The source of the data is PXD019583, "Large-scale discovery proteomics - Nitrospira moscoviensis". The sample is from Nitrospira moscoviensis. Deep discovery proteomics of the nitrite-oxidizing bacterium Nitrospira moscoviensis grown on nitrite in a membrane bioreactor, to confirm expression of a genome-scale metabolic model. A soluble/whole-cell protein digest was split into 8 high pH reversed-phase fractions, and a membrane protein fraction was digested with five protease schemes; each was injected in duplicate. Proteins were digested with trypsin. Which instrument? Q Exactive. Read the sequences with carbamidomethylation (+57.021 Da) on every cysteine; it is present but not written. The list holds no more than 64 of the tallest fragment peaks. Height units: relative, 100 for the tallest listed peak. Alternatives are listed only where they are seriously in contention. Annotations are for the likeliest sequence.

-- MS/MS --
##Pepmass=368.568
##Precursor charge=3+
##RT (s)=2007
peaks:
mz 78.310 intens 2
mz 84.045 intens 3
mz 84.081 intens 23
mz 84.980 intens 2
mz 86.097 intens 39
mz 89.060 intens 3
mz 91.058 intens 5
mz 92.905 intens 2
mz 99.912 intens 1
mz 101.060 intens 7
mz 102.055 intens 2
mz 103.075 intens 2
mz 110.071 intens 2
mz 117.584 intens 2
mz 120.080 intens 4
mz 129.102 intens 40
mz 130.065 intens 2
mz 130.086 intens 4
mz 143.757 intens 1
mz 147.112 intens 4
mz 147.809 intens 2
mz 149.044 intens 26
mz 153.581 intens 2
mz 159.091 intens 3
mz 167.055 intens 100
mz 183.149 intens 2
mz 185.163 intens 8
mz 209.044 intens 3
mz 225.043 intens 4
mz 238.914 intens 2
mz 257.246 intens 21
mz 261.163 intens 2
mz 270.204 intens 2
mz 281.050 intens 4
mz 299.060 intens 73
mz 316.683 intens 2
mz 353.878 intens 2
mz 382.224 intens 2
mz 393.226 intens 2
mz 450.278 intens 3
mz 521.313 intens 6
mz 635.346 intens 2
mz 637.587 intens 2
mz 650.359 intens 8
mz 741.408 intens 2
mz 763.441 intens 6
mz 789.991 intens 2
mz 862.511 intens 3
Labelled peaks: y1 +K 147.112; y3 +FR 450.278; y4 +A 521.313; y4²⁺ 261.163; y5 +E 650.359; y6 +L 763.441; y6²⁺ 382.224; y7 +V 862.511; y1-H2O 129.102; y1-NH3 130.086; Imm-E-H2O 84.045; Imm-K-NH3 84.081; Imm-L/I 86.097; Imm-E 102.055; Imm-F 120.080
Top candidate: LKVLEAFRK - very strong
Elemental formula: C52H90N14O12 | Matched intensity: 33% | Bonds covered: 6 of 8 | Protein: DNA-directed RNA polymerase subunit beta' (rpoC, A0A0K2G9J9) | Position in protein: 222-230 | Organism: Nitrospira moscoviensis | Precursor neutral mass: 1102.682 Da | Residues the ladder does not order: L1-K2, F7-R8